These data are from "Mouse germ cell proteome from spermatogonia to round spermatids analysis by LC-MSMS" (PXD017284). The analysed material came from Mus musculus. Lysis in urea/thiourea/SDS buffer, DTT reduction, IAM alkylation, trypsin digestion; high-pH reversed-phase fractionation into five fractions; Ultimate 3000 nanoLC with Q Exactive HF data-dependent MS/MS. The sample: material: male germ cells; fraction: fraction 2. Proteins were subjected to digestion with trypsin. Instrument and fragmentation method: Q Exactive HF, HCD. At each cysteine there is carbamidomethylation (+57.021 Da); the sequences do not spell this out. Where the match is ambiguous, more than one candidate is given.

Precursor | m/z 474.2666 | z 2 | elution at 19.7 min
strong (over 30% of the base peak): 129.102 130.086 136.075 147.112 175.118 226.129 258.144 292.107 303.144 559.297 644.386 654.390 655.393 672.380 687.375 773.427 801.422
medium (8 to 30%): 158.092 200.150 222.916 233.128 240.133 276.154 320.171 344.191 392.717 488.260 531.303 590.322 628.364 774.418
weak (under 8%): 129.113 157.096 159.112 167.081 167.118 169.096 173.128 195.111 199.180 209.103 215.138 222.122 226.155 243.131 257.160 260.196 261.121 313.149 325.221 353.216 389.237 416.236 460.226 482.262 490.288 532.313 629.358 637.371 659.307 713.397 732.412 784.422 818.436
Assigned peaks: 147.112 y1 +K, 276.154 y2 +E, 389.237 y3 +L, 628.364 y6 +PAA, 320.171 b2 +YR, 488.260 b4 +PA, 559.297 b5 +A, 672.380 b6 +L, 801.422 b7 +E, 129.102 y1-18, 130.086 y1-17, 258.144 y2-18, 303.144 b2-17, 531.303 a5, 644.386 a6, 773.427 a7, 240.133 int(PAA), 353.216 int(PAAL), 482.262 int(PAALE), 129.113 R immonium, 136.075 Y immonium
Potential peptides:
- YRPAALEK: high
Calculated monoisotopic mass: 946.5236 Da; Share of listed intensity explained: 56%; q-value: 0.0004; Taxon: Mus musculus; Measured neutral mass: 946.519 Da; Order not fixed by the main ion series: Y1-R2, P3-A4